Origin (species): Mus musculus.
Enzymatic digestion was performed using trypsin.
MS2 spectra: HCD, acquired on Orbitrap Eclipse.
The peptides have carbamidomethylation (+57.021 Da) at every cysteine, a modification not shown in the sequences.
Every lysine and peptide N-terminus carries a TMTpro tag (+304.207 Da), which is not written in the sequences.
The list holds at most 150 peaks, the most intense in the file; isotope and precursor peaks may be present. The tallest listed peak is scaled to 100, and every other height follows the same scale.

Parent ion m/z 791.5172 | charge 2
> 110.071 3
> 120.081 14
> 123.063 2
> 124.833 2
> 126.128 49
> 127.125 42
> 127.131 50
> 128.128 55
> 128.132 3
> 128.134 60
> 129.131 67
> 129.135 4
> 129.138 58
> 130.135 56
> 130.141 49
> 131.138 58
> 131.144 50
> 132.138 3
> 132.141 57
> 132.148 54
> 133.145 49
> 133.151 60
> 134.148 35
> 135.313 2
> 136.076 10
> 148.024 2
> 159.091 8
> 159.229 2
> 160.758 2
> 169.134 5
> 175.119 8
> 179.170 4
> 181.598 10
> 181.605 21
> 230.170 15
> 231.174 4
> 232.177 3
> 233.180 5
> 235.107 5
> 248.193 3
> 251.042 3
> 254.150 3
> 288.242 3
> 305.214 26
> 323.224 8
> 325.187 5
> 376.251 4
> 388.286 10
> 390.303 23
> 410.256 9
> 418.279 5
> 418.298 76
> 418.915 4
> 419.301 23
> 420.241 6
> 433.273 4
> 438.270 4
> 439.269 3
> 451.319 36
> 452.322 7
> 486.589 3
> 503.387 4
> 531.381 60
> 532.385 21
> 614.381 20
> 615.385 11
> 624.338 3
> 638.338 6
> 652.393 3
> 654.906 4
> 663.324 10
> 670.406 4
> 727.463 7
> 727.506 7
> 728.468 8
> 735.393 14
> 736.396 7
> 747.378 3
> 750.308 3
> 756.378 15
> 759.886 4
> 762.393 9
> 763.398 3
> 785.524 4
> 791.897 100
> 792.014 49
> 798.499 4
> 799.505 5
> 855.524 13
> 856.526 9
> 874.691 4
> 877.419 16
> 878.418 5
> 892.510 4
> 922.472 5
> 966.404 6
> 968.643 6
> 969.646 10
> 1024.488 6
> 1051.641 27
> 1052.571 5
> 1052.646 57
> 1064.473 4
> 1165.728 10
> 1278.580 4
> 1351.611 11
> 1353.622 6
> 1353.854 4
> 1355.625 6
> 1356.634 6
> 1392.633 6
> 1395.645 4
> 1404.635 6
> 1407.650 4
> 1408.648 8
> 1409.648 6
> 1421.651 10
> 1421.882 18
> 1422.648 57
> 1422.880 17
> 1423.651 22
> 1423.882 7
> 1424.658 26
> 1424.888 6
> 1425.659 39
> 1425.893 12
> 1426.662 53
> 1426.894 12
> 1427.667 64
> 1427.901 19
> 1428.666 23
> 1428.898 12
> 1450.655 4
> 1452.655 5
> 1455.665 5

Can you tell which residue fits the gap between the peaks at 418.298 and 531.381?
The step is 113.083; leucine or isoleucine (L/I) has residue mass 113.084 and matches it.

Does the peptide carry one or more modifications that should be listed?
None.

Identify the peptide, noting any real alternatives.
LLPVGALYK, probability 0.99

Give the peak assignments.
126.13 tag reporter, 127.13 tag reporter, 127.13 tag reporter, 128.13 tag reporter, 128.13 tag reporter, 128.13 tag reporter, 129.13 tag reporter, 129.14 tag reporter, 129.14 tag reporter, 130.14 tag reporter, 130.14 tag reporter, 131.14 tag reporter, 131.14 tag reporter, 132.14 tag reporter, 132.14 tag reporter, 132.15 tag reporter, 133.15 tag reporter, 133.15 tag reporter, 134.15 tag reporter, 136.08 imm(Y), 254.15 internal-PVG, 305.21 whole tag, 325.19 internal-PVGA, 390.30 a1, 418.30 b1, 419.30 b1 M+1, 438.27 internal-PVGAL, 451.32 y1, 452.32 y1 M+1, 503.39 a2, 531.38 b2, 532.39 b2 M+1, 614.38 y2, 615.39 y2 M+1, 727.46 y3, 727.51 b4, 798.50 y4, 855.52 y5, 856.53 y5 M+1, 968.64 b7, 1051.64 y7

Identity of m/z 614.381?
The peak at m/z 614.381 is y2: the last 2 residues (YK), charge 1+.